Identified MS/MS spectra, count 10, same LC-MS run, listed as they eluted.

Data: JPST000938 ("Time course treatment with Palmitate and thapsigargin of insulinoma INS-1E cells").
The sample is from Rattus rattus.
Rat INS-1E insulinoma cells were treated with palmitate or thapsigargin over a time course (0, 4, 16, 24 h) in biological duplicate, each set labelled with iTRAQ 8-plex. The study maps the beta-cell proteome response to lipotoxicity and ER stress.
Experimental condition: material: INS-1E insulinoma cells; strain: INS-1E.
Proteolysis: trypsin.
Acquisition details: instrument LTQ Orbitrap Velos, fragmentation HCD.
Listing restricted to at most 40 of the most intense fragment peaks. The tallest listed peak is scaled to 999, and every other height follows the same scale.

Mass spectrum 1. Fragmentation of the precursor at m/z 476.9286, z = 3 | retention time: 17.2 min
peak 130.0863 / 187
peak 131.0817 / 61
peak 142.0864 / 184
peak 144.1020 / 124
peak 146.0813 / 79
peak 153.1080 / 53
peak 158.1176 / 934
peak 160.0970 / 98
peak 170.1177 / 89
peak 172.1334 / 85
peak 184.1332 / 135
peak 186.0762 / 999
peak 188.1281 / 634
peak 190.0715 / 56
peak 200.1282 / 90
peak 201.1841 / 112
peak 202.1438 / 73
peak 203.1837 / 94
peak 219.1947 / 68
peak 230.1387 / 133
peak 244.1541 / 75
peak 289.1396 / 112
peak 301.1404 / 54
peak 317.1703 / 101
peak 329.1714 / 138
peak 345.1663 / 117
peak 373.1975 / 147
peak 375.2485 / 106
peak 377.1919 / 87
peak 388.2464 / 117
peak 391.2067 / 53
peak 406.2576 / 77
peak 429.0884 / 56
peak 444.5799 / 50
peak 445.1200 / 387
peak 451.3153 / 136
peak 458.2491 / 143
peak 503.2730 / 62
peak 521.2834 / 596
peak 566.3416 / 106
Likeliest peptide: [iTRAQ8plex]-TDPSSADK[iTRAQ8plex] (prob. 0.90)
Calculated monoisotopic mass: 1427.7717 Da
From protein: GrpE protein homolog 1, mitochondrial (Grpel1, P97576)
Order not shown by the fragments: P3-A6
Assigned peaks:
peak 130.0863 / 187 ?
peak 131.0817 / 61 ?
peak 142.0864 / 184 ?
peak 144.1020 / 124 ?
peak 146.0813 / 79 ?
peak 153.1080 / 53 ?
peak 158.1176 / 934 ?
peak 160.0970 / 98 ?
peak 170.1177 / 89 ?
peak 172.1334 / 85 ?
peak 184.1332 / 135 ?
peak 186.0762 / 999 ?
peak 188.1281 / 634 ?
peak 190.0715 / 56 ?
peak 200.1282 / 90 ?
peak 201.1841 / 112 ?
peak 202.1438 / 73 ?
peak 203.1837 / 94 ?
peak 219.1947 / 68 ?
peak 230.1387 / 133 ?
peak 244.1541 / 75 ?
peak 289.1396 / 112 ?
peak 301.1404 / 54 ?
peak 317.1703 / 101 ?
peak 329.1714 / 138 ?
peak 345.1663 / 117 ?
peak 373.1975 / 147 ?
peak 375.2485 / 106 ?
peak 377.1919 / 87 ?
peak 388.2464 / 117 ?
peak 391.2067 / 53 ?
peak 406.2576 / 77 b1
peak 429.0884 / 56 ?
peak 444.5799 / 50 ?
peak 445.1200 / 387 ?
peak 451.3153 / 136 y1
peak 458.2491 / 143 ?
peak 503.2730 / 62 b2-18
peak 521.2834 / 596 b2
peak 566.3416 / 106 y2

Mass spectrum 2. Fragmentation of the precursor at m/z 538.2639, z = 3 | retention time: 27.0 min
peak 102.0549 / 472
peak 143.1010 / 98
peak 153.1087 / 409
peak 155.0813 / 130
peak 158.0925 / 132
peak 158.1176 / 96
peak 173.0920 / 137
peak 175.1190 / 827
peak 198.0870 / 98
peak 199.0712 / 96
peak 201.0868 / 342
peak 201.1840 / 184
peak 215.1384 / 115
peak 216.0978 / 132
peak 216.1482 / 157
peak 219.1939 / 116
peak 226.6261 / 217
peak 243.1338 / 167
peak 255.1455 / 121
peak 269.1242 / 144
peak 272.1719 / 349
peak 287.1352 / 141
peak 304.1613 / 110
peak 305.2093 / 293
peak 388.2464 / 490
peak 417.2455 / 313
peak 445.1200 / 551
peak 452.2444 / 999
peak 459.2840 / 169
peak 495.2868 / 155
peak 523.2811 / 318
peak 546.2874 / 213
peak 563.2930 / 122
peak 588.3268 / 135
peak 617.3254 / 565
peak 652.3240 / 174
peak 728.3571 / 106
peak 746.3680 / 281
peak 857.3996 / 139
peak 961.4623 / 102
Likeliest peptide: [iTRAQ8plex]-M[Oxidation]AESQEAELER (prob. 0.99)
Calculated monoisotopic mass: 1611.7717 Da
Order not shown by the fragments: S4-Q5
Assigned peaks:
peak 102.0549 / 472 imm. E
peak 143.1010 / 98 ?
peak 153.1087 / 409 ?
peak 155.0813 / 130 ?
peak 158.0925 / 132 y1-17
peak 158.1176 / 96 ?
peak 173.0920 / 137 AE-28 internal
peak 175.1190 / 827 y1
peak 198.0870 / 98 SQ-18 internal
peak 199.0712 / 96 ?
peak 201.0868 / 342 AE internal
peak 201.1840 / 184 ?
peak 215.1384 / 115 EL-28 internal
peak 216.0978 / 132 SQ internal
peak 216.1482 / 157 ?
peak 219.1939 / 116 ?
peak 226.6261 / 217 ?
peak 243.1338 / 167 EL internal
peak 255.1455 / 121 ?
peak 269.1242 / 144 ?
peak 272.1719 / 349 ?
peak 287.1352 / 141 y2-17
peak 304.1613 / 110 y2
peak 305.2093 / 293 whole tag
peak 388.2464 / 490 ?
peak 417.2455 / 313 y3
peak 445.1200 / 551 ?
peak 452.2444 / 999 b1
peak 459.2840 / 169 b2-64
peak 495.2868 / 155 a2
peak 523.2811 / 318 b2
peak 546.2874 / 213 y4
peak 563.2930 / 122 ?
peak 588.3268 / 135 b3-64
peak 617.3254 / 565 y5
peak 652.3240 / 174 b3
peak 728.3571 / 106 y6-18
peak 746.3680 / 281 y6
peak 857.3996 / 139 y7-17
peak 961.4623 / 102 y8

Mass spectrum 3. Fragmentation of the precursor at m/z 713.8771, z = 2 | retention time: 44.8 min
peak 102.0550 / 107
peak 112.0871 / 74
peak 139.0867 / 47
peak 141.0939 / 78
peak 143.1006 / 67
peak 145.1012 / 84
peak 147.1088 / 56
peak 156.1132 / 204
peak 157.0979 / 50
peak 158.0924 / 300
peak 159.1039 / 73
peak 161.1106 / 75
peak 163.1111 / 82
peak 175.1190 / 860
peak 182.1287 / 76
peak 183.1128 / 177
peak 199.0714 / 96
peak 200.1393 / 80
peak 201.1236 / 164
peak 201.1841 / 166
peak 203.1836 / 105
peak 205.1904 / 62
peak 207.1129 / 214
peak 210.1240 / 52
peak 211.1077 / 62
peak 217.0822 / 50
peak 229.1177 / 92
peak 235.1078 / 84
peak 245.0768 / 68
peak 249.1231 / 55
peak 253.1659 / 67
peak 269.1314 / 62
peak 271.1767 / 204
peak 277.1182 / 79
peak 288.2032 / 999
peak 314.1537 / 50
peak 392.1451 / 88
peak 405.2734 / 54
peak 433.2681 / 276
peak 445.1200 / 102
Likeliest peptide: [iTRAQ8plex]-QVESFEDLR (prob. 0.90)
Calculated monoisotopic mass: 1425.7407 Da
Order not shown by the fragments: V2-D7
Assigned peaks:
peak 102.0550 / 107 imm. E
peak 112.0871 / 74 imm. R-17
peak 139.0867 / 47 ?
peak 141.0939 / 78 ?
peak 143.1006 / 67 ?
peak 145.1012 / 84 ?
peak 147.1088 / 56 ?
peak 156.1132 / 204 ?
peak 157.0979 / 50 ?
peak 158.0924 / 300 y1-17
peak 159.1039 / 73 ?
peak 161.1106 / 75 ?
peak 163.1111 / 82 ?
peak 175.1190 / 860 y1
peak 182.1287 / 76 ?
peak 183.1128 / 177 ?
peak 199.0714 / 96 ES-18 internal
peak 200.1393 / 80 ?
peak 201.1236 / 164 VE-28 internal
peak 201.1841 / 166 ?
peak 203.1836 / 105 ?
peak 205.1904 / 62 ?
peak 207.1129 / 214 SF-28 internal
peak 210.1240 / 52 ?
peak 211.1077 / 62 VE-18 internal
peak 217.0822 / 50 ES internal
peak 229.1177 / 92 VE internal
peak 235.1078 / 84 SF internal
peak 245.0768 / 68 ED internal
peak 249.1231 / 55 FE-28 internal
peak 253.1659 / 67 ?
peak 269.1314 / 62 ?
peak 271.1767 / 204 y2-17
peak 277.1182 / 79 FE internal
peak 288.2032 / 999 y2
peak 314.1537 / 50 ?
peak 392.1451 / 88 FED internal
peak 405.2734 / 54 a1
peak 433.2681 / 276 b1
peak 445.1200 / 102 ?

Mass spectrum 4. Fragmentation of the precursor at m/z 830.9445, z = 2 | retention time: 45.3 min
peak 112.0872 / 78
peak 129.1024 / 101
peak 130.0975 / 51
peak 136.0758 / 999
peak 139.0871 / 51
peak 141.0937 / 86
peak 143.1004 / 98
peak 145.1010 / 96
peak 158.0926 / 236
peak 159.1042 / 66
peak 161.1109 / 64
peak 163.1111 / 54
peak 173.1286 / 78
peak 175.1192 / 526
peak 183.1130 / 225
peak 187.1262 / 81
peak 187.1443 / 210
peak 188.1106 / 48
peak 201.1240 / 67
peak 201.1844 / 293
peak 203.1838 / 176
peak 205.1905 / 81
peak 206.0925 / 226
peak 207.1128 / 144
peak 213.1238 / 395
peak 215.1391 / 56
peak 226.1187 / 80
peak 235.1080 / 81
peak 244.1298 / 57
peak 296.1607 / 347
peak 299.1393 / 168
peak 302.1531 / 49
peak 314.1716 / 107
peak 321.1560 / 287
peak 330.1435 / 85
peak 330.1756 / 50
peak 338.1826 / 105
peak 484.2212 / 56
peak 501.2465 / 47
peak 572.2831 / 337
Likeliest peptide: [Acetyl]-AVTLDK[iTRAQ8plex]DAYYR (prob. 0.99)
Calculated monoisotopic mass: 1659.8775 Da
From protein: FACT complex subunit (Supt16h, D4A4J0)
Order not shown by the fragments: A1-V2, L4-D7
Assigned peaks:
peak 112.0872 / 78 imm. R-17
peak 129.1024 / 101 ?
peak 130.0975 / 51 ?
peak 136.0758 / 999 imm. Y
peak 139.0871 / 51 ?
peak 141.0937 / 86 ?
peak 143.1004 / 98 ?
peak 145.1010 / 96 ?
peak 158.0926 / 236 y1-17
peak 159.1042 / 66 ?
peak 161.1109 / 64 ?
peak 163.1111 / 54 ?
peak 173.1286 / 78 VT-28 internal
peak 175.1192 / 526 y1
peak 183.1130 / 225 VT-18 internal
peak 187.1262 / 81 ?
peak 187.1443 / 210 TL-28 internal
peak 188.1106 / 48 ?
peak 201.1240 / 67 VT internal
peak 201.1844 / 293 ?
peak 203.1838 / 176 ?
peak 205.1905 / 81 ?
peak 206.0925 / 226 ?
peak 207.1128 / 144 AY-28 internal
peak 213.1238 / 395 b2
peak 215.1391 / 56 TL internal
peak 226.1187 / 80 ?
peak 235.1080 / 81 AY internal
peak 244.1298 / 57 ?
peak 296.1607 / 347 b3-18
peak 299.1393 / 168 ?
peak 302.1531 / 49 ?
peak 314.1716 / 107 b3
peak 321.1560 / 287 y2-17
peak 330.1435 / 85 ?
peak 330.1756 / 50 ?
peak 338.1826 / 105 y2
peak 484.2212 / 56 y3-17
peak 501.2465 / 47 y3
peak 572.2831 / 337 y4

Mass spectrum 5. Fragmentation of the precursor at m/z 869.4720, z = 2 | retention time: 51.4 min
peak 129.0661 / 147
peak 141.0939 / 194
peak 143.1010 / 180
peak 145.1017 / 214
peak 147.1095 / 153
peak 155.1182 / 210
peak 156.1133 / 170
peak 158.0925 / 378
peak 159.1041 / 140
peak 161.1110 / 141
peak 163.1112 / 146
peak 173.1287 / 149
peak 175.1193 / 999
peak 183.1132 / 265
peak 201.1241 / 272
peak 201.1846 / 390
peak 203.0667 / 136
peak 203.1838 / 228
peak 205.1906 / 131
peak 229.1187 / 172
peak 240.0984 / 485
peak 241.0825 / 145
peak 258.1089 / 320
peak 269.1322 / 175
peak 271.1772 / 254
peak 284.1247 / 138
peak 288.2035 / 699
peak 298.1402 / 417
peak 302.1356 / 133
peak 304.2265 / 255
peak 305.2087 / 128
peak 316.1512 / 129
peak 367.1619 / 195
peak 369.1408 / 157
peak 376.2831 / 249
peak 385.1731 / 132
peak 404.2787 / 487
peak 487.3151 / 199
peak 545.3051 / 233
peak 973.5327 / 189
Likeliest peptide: [iTRAQ8plex]-VM[Oxidation]VDSLVEQEIR (prob. 0.90)
Calculated monoisotopic mass: 1736.9285 Da
From protein: Nuclear pore complex protein Nup107 (Nup107, P52590)
Order not shown by the fragments: M2-D4, S5-E8, Q9-E10
Assigned peaks:
peak 129.0661 / 147 ?
peak 141.0939 / 194 ?
peak 143.1010 / 180 ?
peak 145.1017 / 214 ?
peak 147.1095 / 153 ?
peak 155.1182 / 210 ?
peak 156.1133 / 170 ?
peak 158.0925 / 378 y1-17
peak 159.1041 / 140 ?
peak 161.1110 / 141 ?
peak 163.1112 / 146 ?
peak 173.1287 / 149 ?
peak 175.1193 / 999 y1
peak 183.1132 / 265 ?
peak 201.1241 / 272 ?
peak 201.1846 / 390 ?
peak 203.0667 / 136 ?
peak 203.1838 / 228 ?
peak 205.1906 / 131 ?
peak 229.1187 / 172 ?
peak 240.0984 / 485 ?
peak 241.0825 / 145 ?
peak 258.1089 / 320 ?
peak 269.1322 / 175 ?
peak 271.1772 / 254 y2-17
peak 284.1247 / 138 VDS-18 internal
peak 288.2035 / 699 y2
peak 298.1402 / 417 DSL-18 internal
peak 302.1356 / 133 VDS internal
peak 304.2265 / 255 ?
peak 305.2087 / 128 whole tag
peak 316.1512 / 129 DSL internal
peak 367.1619 / 195 ?
peak 369.1408 / 157 ?
peak 376.2831 / 249 a1
peak 385.1731 / 132 ?
peak 404.2787 / 487 b1
peak 487.3151 / 199 b2-64
peak 545.3051 / 233 y4
peak 973.5327 / 189 y8

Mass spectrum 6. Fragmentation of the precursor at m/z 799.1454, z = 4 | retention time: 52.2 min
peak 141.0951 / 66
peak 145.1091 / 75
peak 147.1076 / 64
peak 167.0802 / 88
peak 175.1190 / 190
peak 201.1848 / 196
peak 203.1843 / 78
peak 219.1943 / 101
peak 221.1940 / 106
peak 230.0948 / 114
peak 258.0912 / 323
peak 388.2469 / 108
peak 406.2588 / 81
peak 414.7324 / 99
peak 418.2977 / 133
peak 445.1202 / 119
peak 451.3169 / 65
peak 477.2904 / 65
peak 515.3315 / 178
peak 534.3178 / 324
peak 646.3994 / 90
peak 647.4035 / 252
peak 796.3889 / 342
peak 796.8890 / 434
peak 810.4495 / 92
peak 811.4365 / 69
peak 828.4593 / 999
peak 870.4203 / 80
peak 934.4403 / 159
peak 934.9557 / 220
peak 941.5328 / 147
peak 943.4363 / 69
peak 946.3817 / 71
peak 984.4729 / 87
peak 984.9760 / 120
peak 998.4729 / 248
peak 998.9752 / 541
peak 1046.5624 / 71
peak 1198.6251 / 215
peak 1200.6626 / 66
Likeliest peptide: [iTRAQ8plex]-TAGLPEGC[Carbamidomethyl]RETDFEQPC[Carbamidomethyl]LPTDNLLR (prob. 0.90)
Calculated monoisotopic mass: 3192.5487 Da
From protein: Ubiquitin carboxyl-terminal hydrolase 10 (Usp10, Q3KR59)
Order not shown by the fragments: P5-D12, F13-E14, P16-C17, P19-D21, N22-L24
Assigned peaks:
peak 141.0951 / 66 ?
peak 145.1091 / 75 ?
peak 147.1076 / 64 ?
peak 167.0802 / 88 ?
peak 175.1190 / 190 y1
peak 201.1848 / 196 ?
peak 203.1843 / 78 ?
peak 219.1943 / 101 ?
peak 221.1940 / 106 ?
peak 230.0948 / 114 PC[Carbamidomethyl]-28 internal
peak 258.0912 / 323 PC[Carbamidomethyl] internal
peak 388.2469 / 108 ?
peak 406.2588 / 81 b1
peak 414.7324 / 99 y7^2
peak 418.2977 / 133 ?
peak 445.1202 / 119 ?
peak 451.3169 / 65 ?
peak 477.2904 / 65 b2
peak 515.3315 / 178 y4
peak 534.3178 / 324 b3
peak 646.3994 / 90 ?
peak 647.4035 / 252 b4
peak 796.3889 / 342 b12^2
peak 796.8890 / 434 b12^2 isotope
peak 810.4495 / 92 y7-18
peak 811.4365 / 69 y7-17
peak 828.4593 / 999 y7
peak 870.4203 / 80 ?
peak 934.4403 / 159 b14^2
peak 934.9557 / 220 b14^2 isotope
peak 941.5328 / 147 y8
peak 943.4363 / 69 ?
peak 946.3817 / 71 ?
peak 984.4729 / 87 ?
peak 984.9760 / 120 ?
peak 998.4729 / 248 b15^2
peak 998.9752 / 541 b15^2 isotope
peak 1046.5624 / 71 ?
peak 1198.6251 / 215 y10
peak 1200.6626 / 66 ?

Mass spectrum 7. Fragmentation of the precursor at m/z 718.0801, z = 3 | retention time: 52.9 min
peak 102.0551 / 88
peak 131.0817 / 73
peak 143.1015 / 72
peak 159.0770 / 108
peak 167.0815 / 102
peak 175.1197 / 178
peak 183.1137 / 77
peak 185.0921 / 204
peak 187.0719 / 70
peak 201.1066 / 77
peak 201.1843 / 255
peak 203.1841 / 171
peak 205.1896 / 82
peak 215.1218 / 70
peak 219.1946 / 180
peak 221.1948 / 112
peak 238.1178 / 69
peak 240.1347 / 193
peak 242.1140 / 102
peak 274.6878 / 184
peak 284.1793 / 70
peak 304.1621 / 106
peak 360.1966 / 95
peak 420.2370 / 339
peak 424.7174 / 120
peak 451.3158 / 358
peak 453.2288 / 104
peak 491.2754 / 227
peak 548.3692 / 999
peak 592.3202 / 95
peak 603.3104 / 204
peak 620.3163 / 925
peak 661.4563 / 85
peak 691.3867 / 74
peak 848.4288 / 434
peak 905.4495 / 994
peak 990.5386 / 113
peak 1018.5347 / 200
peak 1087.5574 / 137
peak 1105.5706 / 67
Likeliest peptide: [iTRAQ8plex]-DAEVEGLSATTLLPK[iTRAQ8plex] (prob. 0.99)
Calculated monoisotopic mass: 2151.2248 Da
From protein: Prenylated Rab acceptor protein 1 (Rabac1, O35394)
Order not shown by the fragments: V4-E5, A9-L12
Assigned peaks:
peak 102.0551 / 88 imm. E
peak 131.0817 / 73 SA-28 internal
peak 143.1015 / 72 ?
peak 159.0770 / 108 SA internal
peak 167.0815 / 102 ?
peak 175.1197 / 178 ?
peak 183.1137 / 77 ?
peak 185.0921 / 204 ?
peak 187.0719 / 70 EG internal
peak 201.1066 / 77 ?
peak 201.1843 / 255 ?
peak 203.1841 / 171 ?
peak 205.1896 / 82 ?
peak 215.1218 / 70 ?
peak 219.1946 / 180 ?
peak 221.1948 / 112 ?
peak 238.1178 / 69 ?
peak 240.1347 / 193 ?
peak 242.1140 / 102 ?
peak 274.6878 / 184 y2^2
peak 284.1793 / 70 ?
peak 304.1621 / 106 ?
peak 360.1966 / 95 ?
peak 420.2370 / 339 b1
peak 424.7174 / 120 ?
peak 451.3158 / 358 y1
peak 453.2288 / 104 ?
peak 491.2754 / 227 b2
peak 548.3692 / 999 y2
peak 592.3202 / 95 a3
peak 603.3104 / 204 ?
peak 620.3163 / 925 b3
peak 661.4563 / 85 y3
peak 691.3867 / 74 ?
peak 848.4288 / 434 b5
peak 905.4495 / 994 b6
peak 990.5386 / 113 a7
peak 1018.5347 / 200 b7
peak 1087.5574 / 137 b8-18
peak 1105.5706 / 67 b8

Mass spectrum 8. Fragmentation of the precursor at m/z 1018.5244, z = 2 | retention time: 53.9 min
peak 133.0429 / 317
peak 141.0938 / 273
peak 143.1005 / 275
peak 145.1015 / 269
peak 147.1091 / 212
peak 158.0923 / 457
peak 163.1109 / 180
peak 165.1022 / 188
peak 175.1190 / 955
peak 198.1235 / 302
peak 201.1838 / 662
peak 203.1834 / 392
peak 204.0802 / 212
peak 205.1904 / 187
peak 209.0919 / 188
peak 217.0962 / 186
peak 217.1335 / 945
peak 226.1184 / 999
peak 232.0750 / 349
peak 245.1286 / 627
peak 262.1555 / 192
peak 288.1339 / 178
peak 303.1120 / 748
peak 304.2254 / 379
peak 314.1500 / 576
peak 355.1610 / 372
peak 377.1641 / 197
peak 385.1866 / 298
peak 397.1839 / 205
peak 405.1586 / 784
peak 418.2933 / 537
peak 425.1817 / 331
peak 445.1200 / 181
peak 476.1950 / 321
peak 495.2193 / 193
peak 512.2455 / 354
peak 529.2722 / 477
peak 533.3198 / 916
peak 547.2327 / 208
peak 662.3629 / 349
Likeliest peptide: [iTRAQ8plex]-LDEPFC[Carbamidomethyl]AAVSIPQER (prob. 0.90)
Calculated monoisotopic mass: 2035.0351 Da
From protein: von Willebrand factor A domain containing 5B2 (Vwa5b2, D4A7U5)
Order not shown by the fragments: P4-I11, P12-E14
Assigned peaks:
peak 133.0429 / 317 imm. C(cam)
peak 141.0938 / 273 ?
peak 143.1005 / 275 ?
peak 145.1015 / 269 ?
peak 147.1091 / 212 ?
peak 158.0923 / 457 y1-17
peak 163.1109 / 180 ?
peak 165.1022 / 188 ?
peak 175.1190 / 955 y1
peak 198.1235 / 302 ?
peak 201.1838 / 662 ?
peak 203.1834 / 392 ?
peak 204.0802 / 212 ?
peak 205.1904 / 187 ?
peak 209.0919 / 188 ?
peak 217.0962 / 186 ?
peak 217.1335 / 945 ?
peak 226.1184 / 999 ?
peak 232.0750 / 349 ?
peak 245.1286 / 627 ?
peak 262.1555 / 192 ?
peak 288.1339 / 178 ?
peak 303.1120 / 748 C[Carbamidomethyl]AA internal
peak 304.2254 / 379 ?
peak 314.1500 / 576 ?
peak 355.1610 / 372 PQE internal
peak 377.1641 / 197 ?
peak 385.1866 / 298 ?
peak 397.1839 / 205 ?
peak 405.1586 / 784 PFC[Carbamidomethyl] internal
peak 418.2933 / 537 b1
peak 425.1817 / 331 ?
peak 445.1200 / 181 ?
peak 476.1950 / 321 PFC[Carbamidomethyl]A internal
peak 495.2193 / 193 ?
peak 512.2455 / 354 y4-17
peak 529.2722 / 477 y4
peak 533.3198 / 916 b2
peak 547.2327 / 208 PFC[Carbamidomethyl]AA internal
peak 662.3629 / 349 b3

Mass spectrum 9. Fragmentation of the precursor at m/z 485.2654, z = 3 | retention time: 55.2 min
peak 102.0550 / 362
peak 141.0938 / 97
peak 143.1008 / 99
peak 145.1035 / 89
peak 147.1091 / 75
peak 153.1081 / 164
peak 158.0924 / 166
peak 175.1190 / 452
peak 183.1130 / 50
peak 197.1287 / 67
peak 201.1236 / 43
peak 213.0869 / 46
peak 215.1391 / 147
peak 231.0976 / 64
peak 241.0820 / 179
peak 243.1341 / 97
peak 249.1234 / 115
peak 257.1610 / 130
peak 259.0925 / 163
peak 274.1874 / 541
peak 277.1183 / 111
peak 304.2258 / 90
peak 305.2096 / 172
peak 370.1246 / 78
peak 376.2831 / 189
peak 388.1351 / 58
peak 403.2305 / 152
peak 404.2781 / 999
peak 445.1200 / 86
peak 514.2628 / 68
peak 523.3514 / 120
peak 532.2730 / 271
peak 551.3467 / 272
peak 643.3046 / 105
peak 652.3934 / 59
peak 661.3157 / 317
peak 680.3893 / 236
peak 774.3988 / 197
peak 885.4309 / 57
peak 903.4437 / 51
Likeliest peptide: [iTRAQ8plex]-VFELEEEVR (prob. 0.99)
Calculated monoisotopic mass: 1452.7767 Da
From protein: WD repeat-containing protein 18 (Wdr18, Q499N3)
Order not shown by the fragments: none
Assigned peaks:
peak 102.0550 / 362 imm. E
peak 141.0938 / 97 ?
peak 143.1008 / 99 ?
peak 145.1035 / 89 ?
peak 147.1091 / 75 ?
peak 153.1081 / 164 ?
peak 158.0924 / 166 y1-17
peak 175.1190 / 452 y1
peak 183.1130 / 50 ?
peak 197.1287 / 67 ?
peak 201.1236 / 43 ?
peak 213.0869 / 46 ?
peak 215.1391 / 147 EL-28 internal
peak 231.0976 / 64 EE-28 internal
peak 241.0820 / 179 EE-18 internal
peak 243.1341 / 97 EL internal
peak 249.1234 / 115 FE-28 internal
peak 257.1610 / 130 y2-17
peak 259.0925 / 163 EE internal
peak 274.1874 / 541 y2
peak 277.1183 / 111 FE internal
peak 304.2258 / 90 ?
peak 305.2096 / 172 whole tag
peak 370.1246 / 78 EEE-18 internal
peak 376.2831 / 189 a1
peak 388.1351 / 58 EEE internal
peak 403.2305 / 152 y3
peak 404.2781 / 999 b1
peak 445.1200 / 86 ?
peak 514.2628 / 68 y4-18
peak 523.3514 / 120 a2
peak 532.2730 / 271 y4
peak 551.3467 / 272 b2
peak 643.3046 / 105 y5-18
peak 652.3934 / 59 a3
peak 661.3157 / 317 y5
peak 680.3893 / 236 b3
peak 774.3988 / 197 y6
peak 885.4309 / 57 y7-18
peak 903.4437 / 51 y7

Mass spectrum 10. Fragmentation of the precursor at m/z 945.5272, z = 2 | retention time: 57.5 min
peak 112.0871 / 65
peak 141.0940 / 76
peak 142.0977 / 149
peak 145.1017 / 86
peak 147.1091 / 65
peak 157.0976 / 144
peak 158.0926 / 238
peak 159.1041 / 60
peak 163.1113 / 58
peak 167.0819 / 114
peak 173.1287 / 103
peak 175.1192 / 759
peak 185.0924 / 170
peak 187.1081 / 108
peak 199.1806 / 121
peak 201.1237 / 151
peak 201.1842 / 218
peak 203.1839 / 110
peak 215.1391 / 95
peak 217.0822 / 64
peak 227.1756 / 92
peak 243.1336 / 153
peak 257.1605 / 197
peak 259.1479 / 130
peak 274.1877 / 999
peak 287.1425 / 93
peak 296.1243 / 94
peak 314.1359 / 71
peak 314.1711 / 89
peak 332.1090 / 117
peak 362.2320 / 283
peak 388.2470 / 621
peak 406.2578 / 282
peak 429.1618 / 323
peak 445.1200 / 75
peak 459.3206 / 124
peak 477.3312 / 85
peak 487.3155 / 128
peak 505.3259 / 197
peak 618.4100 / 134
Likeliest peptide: [iTRAQ8plex]-TVLLEALGSPSEDVR (prob. 0.90)
Calculated monoisotopic mass: 1889.0413 Da
From protein: Cullin-associated NEDD8-dissociated protein 2 (Cand2, Q9R0L4)
Order not shown by the fragments: L4-D13
Assigned peaks:
peak 112.0871 / 65 imm. R-17
peak 141.0940 / 76 ?
peak 142.0977 / 149 ?
peak 145.1017 / 86 ?
peak 147.1091 / 65 ?
peak 157.0976 / 144 SP-28 internal
peak 158.0926 / 238 y1-17
peak 159.1041 / 60 ?
peak 163.1113 / 58 ?
peak 167.0819 / 114 SP-18 internal
peak 173.1287 / 103 ?
peak 175.1192 / 759 y1
peak 185.0924 / 170 SP internal
peak 187.1081 / 108 ?
peak 199.1806 / 121 LL-28 internal
peak 201.1237 / 151 ?
peak 201.1842 / 218 ?
peak 203.1839 / 110 ?
peak 215.1391 / 95 LE-28 internal
peak 217.0822 / 64 SE internal
peak 227.1756 / 92 LL internal
peak 243.1336 / 153 LE internal
peak 257.1605 / 197 y2-17
peak 259.1479 / 130 ?
peak 274.1877 / 999 y2
peak 287.1425 / 93 ?
peak 296.1243 / 94 PSE-18 internal
peak 314.1359 / 71 PSE internal
peak 314.1711 / 89 LEA internal
peak 332.1090 / 117 SED internal
peak 362.2320 / 283 ?
peak 388.2470 / 621 ?
peak 406.2578 / 282 b1
peak 429.1618 / 323 PSED internal
peak 445.1200 / 75 ?
peak 459.3206 / 124 ?
peak 477.3312 / 85 a2
peak 487.3155 / 128 b2-18
peak 505.3259 / 197 b2
peak 618.4100 / 134 b3